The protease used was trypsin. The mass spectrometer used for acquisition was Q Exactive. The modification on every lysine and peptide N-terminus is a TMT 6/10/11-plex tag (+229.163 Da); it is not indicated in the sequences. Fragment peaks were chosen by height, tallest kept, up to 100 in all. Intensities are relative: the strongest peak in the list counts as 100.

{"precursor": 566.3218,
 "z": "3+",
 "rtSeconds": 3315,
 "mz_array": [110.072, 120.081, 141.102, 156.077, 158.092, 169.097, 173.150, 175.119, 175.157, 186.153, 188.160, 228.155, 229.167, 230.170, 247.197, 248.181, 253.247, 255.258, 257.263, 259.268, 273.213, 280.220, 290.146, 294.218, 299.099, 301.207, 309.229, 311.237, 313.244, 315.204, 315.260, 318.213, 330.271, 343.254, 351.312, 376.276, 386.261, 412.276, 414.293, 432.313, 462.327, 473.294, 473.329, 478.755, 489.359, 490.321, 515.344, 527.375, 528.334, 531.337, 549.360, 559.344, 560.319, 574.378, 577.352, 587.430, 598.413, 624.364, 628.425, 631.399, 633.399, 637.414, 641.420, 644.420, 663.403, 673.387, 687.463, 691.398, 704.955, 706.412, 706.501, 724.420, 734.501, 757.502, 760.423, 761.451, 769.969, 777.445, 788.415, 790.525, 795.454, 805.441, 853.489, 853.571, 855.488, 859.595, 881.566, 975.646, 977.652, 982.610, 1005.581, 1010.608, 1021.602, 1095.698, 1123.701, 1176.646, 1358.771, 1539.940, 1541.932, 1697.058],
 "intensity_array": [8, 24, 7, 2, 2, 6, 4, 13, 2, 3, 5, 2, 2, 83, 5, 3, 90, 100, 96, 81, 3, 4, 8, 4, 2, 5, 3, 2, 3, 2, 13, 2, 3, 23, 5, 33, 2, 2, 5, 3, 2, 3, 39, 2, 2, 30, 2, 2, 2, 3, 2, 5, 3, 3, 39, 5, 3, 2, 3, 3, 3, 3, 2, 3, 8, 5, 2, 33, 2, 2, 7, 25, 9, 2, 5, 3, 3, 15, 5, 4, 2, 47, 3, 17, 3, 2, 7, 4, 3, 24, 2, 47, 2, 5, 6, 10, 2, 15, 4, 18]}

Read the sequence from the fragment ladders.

The precursor ion (m/z 566.3218, charge 3+) has a neutral mass of 1695.944 Da.

y ladder, read from the C-terminal end, beginning with water plus a proton (19.018):
y1 376.276: +357.258 = K(+229.16)
y ion 724.420: +348.144 = a gap that this step does not resolve
y ion 795.454: +71.034 = A
Step from the last y ion to MH+: 901.50 = a gap that this step does not resolve

b series, read from the N-terminus, beginning at a proton (1.007):
b1 343.254: +342.247 = L/I with the terminal +229.16
b2 490.321: +147.067 = F
b3 577.352: +87.031 = S
b4 691.398: +114.046 = N
b5 805.441: +114.043 = N

b 805.441 plus y 795.454 differs from the neutral mass plus two protons by 97.06 = P

Putting the steps together: LFSNNPA<gap 348.144>K. This is not a full sequence. L is written for L/I.

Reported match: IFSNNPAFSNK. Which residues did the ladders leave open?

FSN weighs 348.143, for the gap of 348.144.
The whole peptide comes to 1695.935 Da, against 1695.944 measured.

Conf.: very high, 99%
Peaks accounted for:
ion	m/z
imm F	120.081
whole tag	230.170
a1	315.260
b1	343.254
y1	376.276
a2	462.327
y2-NH3	473.294
b2	490.321
a3	549.360
b3-H2O	559.344
precursor-H2O+++	560.319
b3	577.352
a4	663.403
b4-H2O	673.387
b4	691.398
y4-H2O	706.412
y4	724.420
y5-H2O	777.445
b5-NH3	788.415
y5	795.454
b5	805.441